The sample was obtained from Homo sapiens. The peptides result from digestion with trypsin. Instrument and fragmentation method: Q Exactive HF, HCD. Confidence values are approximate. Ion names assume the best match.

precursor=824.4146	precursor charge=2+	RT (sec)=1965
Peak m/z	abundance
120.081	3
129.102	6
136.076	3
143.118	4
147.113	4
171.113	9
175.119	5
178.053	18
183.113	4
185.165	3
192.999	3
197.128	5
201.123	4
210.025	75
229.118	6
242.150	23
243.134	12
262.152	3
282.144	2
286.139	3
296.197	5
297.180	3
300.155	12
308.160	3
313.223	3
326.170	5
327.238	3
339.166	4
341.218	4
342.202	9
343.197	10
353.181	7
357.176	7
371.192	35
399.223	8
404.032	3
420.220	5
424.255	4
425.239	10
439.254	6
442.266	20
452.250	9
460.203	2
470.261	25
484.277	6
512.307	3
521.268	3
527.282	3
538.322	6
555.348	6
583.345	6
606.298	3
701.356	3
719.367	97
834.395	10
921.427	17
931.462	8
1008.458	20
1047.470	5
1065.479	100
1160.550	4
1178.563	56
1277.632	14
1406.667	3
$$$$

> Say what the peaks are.
175.119 [y1 +R], 262.152 [y2 +S], 420.220 [y4 +SA], 521.268 [y5 +T], 719.367 [y7 +PT], 834.395 [y8 +D], 921.427 [y9 +S], 1008.458 [y10 +S], 1065.479 [y11 +G], 1178.563 [y12 +L], 1277.632 [y13 +V], 1406.667 [y14 +E], 242.150 [b3 +AGL], 371.192 [b4 +E], 470.261 [b5 +V], 583.345 [b6 +L], 701.356 [y7-H2O], 1047.470 [y11-H2O], 1160.550 [y12-H2O], 353.181 [b4-H2O], 452.250 [b5-H2O], 343.197 [a4], 442.266 [a5], 555.348 [a6], 143.118 [internal GL-CO], 171.113 [internal GL], 201.123 [internal EV-CO], 229.118 [internal EV], 243.134 [internal LE], 282.144 [internal GLE-H2O], 300.155 [internal GLE], 342.202 [internal LEV], 399.223 [internal GLEV]

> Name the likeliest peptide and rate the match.
AGLEVLGSSDPTTSASR
Assignment confidence: 0.99

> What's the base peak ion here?
mz=1065.479; ion=y11; description=the last 11 residues (GSSDPTTSASR), charge 1+

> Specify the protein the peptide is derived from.
Isoform 3 of Disks large-associated protein 5 (DLGAP5, Q15398-3), residues 815 to 831.